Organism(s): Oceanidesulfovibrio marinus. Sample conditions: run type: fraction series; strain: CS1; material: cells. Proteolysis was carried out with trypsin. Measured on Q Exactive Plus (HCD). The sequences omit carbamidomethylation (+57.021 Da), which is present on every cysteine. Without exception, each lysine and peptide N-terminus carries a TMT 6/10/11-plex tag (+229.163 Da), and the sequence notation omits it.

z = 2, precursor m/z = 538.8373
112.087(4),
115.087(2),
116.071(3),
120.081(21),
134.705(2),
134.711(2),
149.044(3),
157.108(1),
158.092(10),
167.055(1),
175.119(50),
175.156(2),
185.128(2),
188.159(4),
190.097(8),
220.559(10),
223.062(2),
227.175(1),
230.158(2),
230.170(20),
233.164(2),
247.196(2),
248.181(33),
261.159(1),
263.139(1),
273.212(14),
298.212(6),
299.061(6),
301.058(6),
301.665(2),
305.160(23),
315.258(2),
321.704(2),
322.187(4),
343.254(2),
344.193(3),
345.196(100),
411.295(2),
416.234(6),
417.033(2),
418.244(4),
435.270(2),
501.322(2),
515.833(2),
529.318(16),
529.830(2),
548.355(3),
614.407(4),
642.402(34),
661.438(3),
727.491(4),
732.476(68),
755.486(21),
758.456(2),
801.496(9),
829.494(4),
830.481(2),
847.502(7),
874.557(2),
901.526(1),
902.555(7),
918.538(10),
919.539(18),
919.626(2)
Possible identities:
1) N[Deamidated]AILIFR	very strong, 99%
Modified residues: deamidation on N1 | Elemental formula: C48[13C]4H86N11[15N]O12 | Intensity explained: 71% | Cleavages seen: 6 of 6 | Precursor neutral mass: 1075.660 Da | Order taken from the database: none
Identified fragments:
175.119,y1
322.187,y2
435.270,y3
548.355,y4
661.438,y5
732.476,y6
345.196,b1
416.234,b2
529.318,b3
642.402,b4
755.486,b5
902.555,b6
157.108,y1-H2O
158.092,y1-NH3
305.160,y2-NH3
418.244,y3-NH3
501.322,a3
614.407,a4
727.491,a5
874.557,a6
529.830,precursor-H2O^2
185.128,int. AI
227.175,int. IL
233.164,int. IF-CO
261.159,int. IF
298.212,int. AIL
411.295,int. AILI
112.087,immonium R-NH3
120.081,immonium F
230.170,tag ion